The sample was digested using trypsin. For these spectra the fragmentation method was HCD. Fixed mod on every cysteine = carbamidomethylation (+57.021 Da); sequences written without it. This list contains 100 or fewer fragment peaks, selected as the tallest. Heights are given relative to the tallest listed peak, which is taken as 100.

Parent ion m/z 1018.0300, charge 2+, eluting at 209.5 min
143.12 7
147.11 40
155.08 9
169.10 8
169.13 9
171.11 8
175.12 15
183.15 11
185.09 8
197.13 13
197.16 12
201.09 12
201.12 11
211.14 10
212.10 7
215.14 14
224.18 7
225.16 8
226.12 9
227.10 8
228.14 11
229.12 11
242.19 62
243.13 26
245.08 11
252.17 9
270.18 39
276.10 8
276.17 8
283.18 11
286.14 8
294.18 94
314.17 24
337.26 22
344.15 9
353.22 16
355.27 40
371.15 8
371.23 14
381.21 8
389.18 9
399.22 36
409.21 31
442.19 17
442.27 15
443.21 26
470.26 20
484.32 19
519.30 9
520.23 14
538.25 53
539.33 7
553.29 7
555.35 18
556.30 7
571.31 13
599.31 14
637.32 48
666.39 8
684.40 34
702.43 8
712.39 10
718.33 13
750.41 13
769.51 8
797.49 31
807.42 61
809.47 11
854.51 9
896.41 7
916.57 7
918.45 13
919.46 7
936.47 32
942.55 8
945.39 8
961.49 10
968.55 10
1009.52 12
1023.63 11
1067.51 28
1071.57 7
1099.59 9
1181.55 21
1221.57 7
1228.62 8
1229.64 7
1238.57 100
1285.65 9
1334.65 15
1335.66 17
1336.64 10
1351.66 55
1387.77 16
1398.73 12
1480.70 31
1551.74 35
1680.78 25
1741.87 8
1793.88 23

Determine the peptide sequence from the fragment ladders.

The precursor, m/z 1018.0300 with charge state 2+, has neutral mass 2034.045 Da.

y series from the C-terminal end, starting value H2O + H+ (19.018):
y1 147.11: +128.09 = K
y2 294.18: +147.07 = F
y3 409.21: +115.03 = D
y4 538.25: +129.04 = E
y5 637.32: +99.07 = V
y6 750.41: +113.09 = L/I
y7 807.42: +57.01 = G
y8 936.47: +129.05 = a mass that would fit E
y9 1067.51: +131.04 = M
y10 1181.55: +114.04 = N
y11 1238.57: +57.02 = G
y12 1351.66: +113.09 = L/I
y13 1480.70: +129.04 = E
y14 1551.74: +71.04 = A
y15 1680.78: +129.04 = E
y16 1793.88: +113.10 = L/I
Step from the final y ion to the whole peptide (MH+): 241.17 = maybe K + L/I; order not shown

Take a proton (1.007) as the start and read the b series from the N-terminus:
b2 242.19: +241.18 = maybe K + L/I; order not shown
b3 355.27: +113.08 = L/I
b4 484.32: +129.05 = E
b5 555.35: +71.03 = A
b7 797.49: +242.14 = maybe E + L/I, or K + N; order not shown
b8 854.51: +57.02 = G
b9 968.55: +114.04 = N
b10 1099.59: +131.04 = M
b11 1228.62: +129.03 = a mass that would fit E
b12 1285.65: +57.03 = G
b13 1398.73: +113.08 = L/I
b? 1741.87: +343.14 = a gap (residues unknown)
Going from the last b ion to the whole peptide (MH+ minus water): 275.17 = maybe F + K; order not shown

Together the steps give (241.18 Da)LEAELGNM(129.03 Da)GLVEDFK, with each open stretch written as its mass. L is written for L/I.

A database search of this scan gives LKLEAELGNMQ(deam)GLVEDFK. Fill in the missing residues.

241.18 Da is LK, whose residues add up to 241.179.
129.03 Da is Q(deam), whose residues add up to 129.043.
Peptide mass: 2034.034 Da (calculated).

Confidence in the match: 99%
Fragment matches: y1+ = 147.11, y2+ = 294.18, y3+ = 409.21, y4+ = 538.25, y5+ = 637.32, y6+ = 750.41, y7+ = 807.42, y8+ = 936.47, y9+ = 1067.51, y10+ = 1181.55, y11+ = 1238.57, y12+ = 1351.66, y13+ = 1480.70, y14+ = 1551.74, y15+ = 1680.78, y16+ = 1793.88, y17++ = 961.49, b2+ = 242.19, b3+ = 355.27, b4+ = 484.32, b5+ = 555.35, b7+ = 797.49, b8+ = 854.51, b9+ = 968.55, b10+ = 1099.59, b11+ = 1228.62, b12+ = 1285.65, b13+ = 1398.73, b16+ = 1741.87, y2-H2O+ = 276.17, y8-H2O+ = 918.45, y12-NH3+ = 1334.65, b2-H2O+ = 224.18, b2-NH3+ = 225.16, b3-H2O+ = 337.26, b6-H2O+ = 666.39, prec-NH3++ = 1009.52, internal LG-CO = 143.12, internal LG = 171.11, internal EA = 201.09, internal VE-CO = 201.12, internal LE-CO = 215.14, internal VE = 229.12, internal LE = 243.13, internal ED = 245.08, internal GLV = 270.18, internal LEA = 314.17, internal VED = 344.15, internal KLE-H2O = 353.22, internal KLE = 371.23, internal Q(deam)GLV = 399.22, internal KLEA = 442.27